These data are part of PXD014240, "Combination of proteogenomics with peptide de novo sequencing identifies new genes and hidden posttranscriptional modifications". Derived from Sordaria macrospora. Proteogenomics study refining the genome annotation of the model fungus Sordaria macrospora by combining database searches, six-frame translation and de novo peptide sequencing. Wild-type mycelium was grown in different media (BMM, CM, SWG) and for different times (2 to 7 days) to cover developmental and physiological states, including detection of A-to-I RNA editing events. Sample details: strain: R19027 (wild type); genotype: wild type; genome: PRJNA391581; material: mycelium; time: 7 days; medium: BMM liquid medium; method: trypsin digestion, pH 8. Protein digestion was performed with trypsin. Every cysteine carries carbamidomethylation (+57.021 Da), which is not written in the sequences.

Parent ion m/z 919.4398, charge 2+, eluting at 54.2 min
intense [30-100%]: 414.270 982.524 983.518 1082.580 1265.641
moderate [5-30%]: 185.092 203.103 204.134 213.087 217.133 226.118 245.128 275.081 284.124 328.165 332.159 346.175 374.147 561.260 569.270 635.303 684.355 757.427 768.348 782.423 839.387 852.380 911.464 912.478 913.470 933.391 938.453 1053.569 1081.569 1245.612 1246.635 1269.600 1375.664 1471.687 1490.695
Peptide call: TTFDEYVAEVNSGHLR
How sure: fairly confident
Other candidates: none in contention
Modified residues: none
Cleavages seen: 4 of 15
Protein match: V-type proton ATPase subunit H (SMACR_04272, A0A8S9A232)
Organism: Sordaria macrospora
Measured neutral mass: 1836.865 Da
Marked peaks:
m/z 185.092: b2-H2O
m/z 203.103: b2
m/z 332.159: b3-H2O
m/z 782.423: y7
m/z 911.464: y8
m/z 1081.569: y10
m/z 1471.687: y13-NH3